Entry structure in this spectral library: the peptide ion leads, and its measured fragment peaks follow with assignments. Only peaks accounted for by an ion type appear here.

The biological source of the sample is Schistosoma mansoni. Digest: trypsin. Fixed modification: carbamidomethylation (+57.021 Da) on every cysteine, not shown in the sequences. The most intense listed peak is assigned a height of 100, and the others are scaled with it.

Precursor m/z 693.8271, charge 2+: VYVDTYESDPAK
102.055 3 imm. E
129.102 21 y1-H2O
130.086 8 y1-NH3
136.076 100 imm. Y
141.102 10 internal-PA-CO
147.113 19 y1
169.097 12 internal-PA
187.107 4 internal-VD-CO
201.123 3 y2-NH3
215.102 3 internal-VD
217.081 4 internal-DT
218.150 8 y2
235.144 74 a2
237.123 5 internal-TY-CO
263.138 32 b2
265.118 4 internal-TY
293.113 5 internal-YE
297.191 3 y3-H2O
298.139 5 internal-VDT-H2O
315.202 60 y3
316.151 4 internal-VDT
378.168 3 internal-YVD
430.230 5 y4
509.184 3 internal-DTYE
517.265 18 y5
646.304 7 y6
809.368 5 y7
910.412 7 y8
1025.439 16 y9
1124.509 10 y10
How sure: 99%

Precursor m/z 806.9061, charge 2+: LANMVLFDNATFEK
120.081 59 imm. F
129.102 90 y1-H2O
130.086 16 y1-NH3
147.113 30 y1
157.133 26 a2
185.128 35 b2
185.165 13 internal-VL-CO
186.087 23 internal-AN
213.159 13 internal-VL
246.090 17 internal-NM
249.123 11 internal-TF
258.144 16 y2-H2O
276.157 10 y2
299.171 100 b3
317.127 16 internal-ANM
345.158 25 internal-NMV
423.223 26 y3
430.211 16 b4
506.256 10 y4-H2O
524.272 36 y4
595.311 10 y5
709.348 38 y6
824.375 27 y7
971.441 47 y8
1084.534 62 y9
1183.600 24 y10
How sure: 99%